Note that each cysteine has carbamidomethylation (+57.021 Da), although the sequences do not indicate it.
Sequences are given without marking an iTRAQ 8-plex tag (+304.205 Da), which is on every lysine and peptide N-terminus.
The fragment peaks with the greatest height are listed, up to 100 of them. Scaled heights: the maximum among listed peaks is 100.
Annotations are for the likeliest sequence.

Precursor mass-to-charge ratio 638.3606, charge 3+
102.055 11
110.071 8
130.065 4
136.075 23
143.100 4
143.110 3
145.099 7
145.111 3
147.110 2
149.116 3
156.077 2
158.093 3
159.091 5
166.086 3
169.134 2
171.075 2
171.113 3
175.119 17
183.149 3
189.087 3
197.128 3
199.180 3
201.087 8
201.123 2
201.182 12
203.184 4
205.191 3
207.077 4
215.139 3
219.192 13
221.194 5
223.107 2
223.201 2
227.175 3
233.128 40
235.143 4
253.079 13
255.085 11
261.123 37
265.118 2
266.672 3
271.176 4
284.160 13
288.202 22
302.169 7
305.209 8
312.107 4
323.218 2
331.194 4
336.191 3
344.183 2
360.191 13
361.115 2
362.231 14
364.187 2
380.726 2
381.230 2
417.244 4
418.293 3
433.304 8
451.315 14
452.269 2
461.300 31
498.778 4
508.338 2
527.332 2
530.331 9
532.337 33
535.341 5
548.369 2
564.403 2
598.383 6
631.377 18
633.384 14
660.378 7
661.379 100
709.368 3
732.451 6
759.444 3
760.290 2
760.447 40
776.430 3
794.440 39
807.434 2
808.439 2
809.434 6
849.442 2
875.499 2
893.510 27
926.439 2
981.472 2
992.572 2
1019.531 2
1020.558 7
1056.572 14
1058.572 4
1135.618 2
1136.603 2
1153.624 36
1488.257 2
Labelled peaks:
y1 175.119
y2 288.202
y3 417.244
y4 530.331
y5 631.377
y6 794.440
y7 893.510
y8 1056.572
y9 1153.624
y13++ 776.430
b1 362.231
b2 461.300
b3 532.337
b4 661.379
b5 760.447
b7 1020.558
y1-NH3 158.093
y2-NH3 271.176
y7-H2O 875.499
y9-H2O 1135.618
y9-NH3 1136.603
a2 433.304
a4 633.384
a5 732.451
a7 992.572
int. VP-CO 169.134
int. VA 171.113
int. VP 197.128
int. AE 201.087
int. TI 215.139
int. PY-CO 233.128
int. PY 261.123
int. YT 265.118
int. TIE 344.183
int. VPY 360.191
int. VYT 364.187
imm(E) 102.055
imm(Y) 136.075
intact tag 305.209
Assignment: GVAEVPYVYTIELR 0.99
Chemical formula: C82[13C]7H141N20[15N]O25
Monoisotopic mass: 1912.0613 Da
Precursor mass error: -0.7 ppm
Backbone bonds with an ion: 13 of 13
Source protein: Carboxypeptidase B (C7M84_014289, A0A423STW6)
Location: 117-130
Taxon: Penaeus vannamei
Precursor neutral mass: 1912.060 Da

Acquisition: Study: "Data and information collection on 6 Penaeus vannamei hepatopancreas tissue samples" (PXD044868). Origin (species): Penaeus vannamei. The digest was prepared with trypsin. The experiment used Q Exactive HF as its mass spectrometer.